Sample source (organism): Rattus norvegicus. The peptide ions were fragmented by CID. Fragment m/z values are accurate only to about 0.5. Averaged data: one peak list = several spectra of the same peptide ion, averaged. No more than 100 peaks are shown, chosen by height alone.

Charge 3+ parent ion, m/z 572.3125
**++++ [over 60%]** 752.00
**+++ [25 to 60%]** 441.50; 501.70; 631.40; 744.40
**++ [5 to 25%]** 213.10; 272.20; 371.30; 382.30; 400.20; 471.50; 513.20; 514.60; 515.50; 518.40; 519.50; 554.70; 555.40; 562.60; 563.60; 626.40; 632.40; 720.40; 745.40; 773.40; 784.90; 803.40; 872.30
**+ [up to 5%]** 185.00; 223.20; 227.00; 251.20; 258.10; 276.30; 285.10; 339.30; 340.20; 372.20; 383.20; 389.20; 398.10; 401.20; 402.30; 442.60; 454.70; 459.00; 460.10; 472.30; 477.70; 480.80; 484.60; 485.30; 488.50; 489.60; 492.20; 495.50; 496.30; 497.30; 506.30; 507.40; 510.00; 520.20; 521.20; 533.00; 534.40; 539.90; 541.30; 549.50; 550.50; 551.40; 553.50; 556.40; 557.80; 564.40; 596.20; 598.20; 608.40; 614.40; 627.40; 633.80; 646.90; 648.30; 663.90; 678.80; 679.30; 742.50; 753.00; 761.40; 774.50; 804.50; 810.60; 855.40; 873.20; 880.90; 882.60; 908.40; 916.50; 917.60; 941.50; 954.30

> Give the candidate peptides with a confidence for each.
IVPLQGAQM[+15.9949]LQMLEK 99%

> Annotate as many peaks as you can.
y13++ 752.00; y5-NH3 631.40; y6-NH3 744.40; y5-NH3 isotope 632.40; y3-H2O 371.30; y6-NH3 isotope 745.40; y9++ 554.70; b13++ 720.40; b2 213.10; y4 520.20; b5 551.40; y6 761.40; b12++ 663.90; y5 648.30; y11++ 646.90; y7++ 454.70; b7 679.30; b6 608.40; y4 isotope 521.20; y3-H2O isotope 372.20

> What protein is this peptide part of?
Glycine N-acyltransferase (Glyat, Q5PQT3), residues 2 to 16.

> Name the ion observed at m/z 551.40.
The ion b5 accounts for m/z 551.40: the first 5 residues (IVPLQ), charge 1+.

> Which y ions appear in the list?
y4, y5, y6, y7, y9, y11 and y13.

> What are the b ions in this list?
b2, b5, b6, b7, b12 and b13.